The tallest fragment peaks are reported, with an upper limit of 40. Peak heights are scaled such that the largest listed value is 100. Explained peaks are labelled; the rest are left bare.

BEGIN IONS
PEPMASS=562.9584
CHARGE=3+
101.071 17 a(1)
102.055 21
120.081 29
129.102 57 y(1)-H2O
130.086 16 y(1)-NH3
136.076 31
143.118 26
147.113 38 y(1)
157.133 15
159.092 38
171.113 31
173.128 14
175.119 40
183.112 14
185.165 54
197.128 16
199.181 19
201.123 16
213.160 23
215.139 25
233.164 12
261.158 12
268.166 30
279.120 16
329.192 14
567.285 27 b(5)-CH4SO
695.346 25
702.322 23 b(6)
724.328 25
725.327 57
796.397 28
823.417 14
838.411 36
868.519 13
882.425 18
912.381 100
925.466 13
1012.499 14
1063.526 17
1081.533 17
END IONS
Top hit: QNLQM[+15.9949]AAAAAQAVQQK
Confidence: tentative
Lower-ranked matches: none
Measured neutral mass: 1685.853 Da

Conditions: Organism of origin: Nicotiana benthamiana. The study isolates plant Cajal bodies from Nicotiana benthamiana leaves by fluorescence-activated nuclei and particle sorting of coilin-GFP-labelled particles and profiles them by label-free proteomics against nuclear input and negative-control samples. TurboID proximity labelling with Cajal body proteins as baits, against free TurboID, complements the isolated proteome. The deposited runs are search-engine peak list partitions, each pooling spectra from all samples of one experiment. Recorded for this sample: material: leaf nuclear fractions and isolated Cajal bodies; extract: fluorescence-activated sorted nuclei and particles, crosslink reversed; method: label-free, Orbitrap Exploris 480, top20 HCD; pooled peak list. The protease used was trypsin. Multiply charged fragments may be listed at their singly charged m/z, since the data were charge-deconvoluted.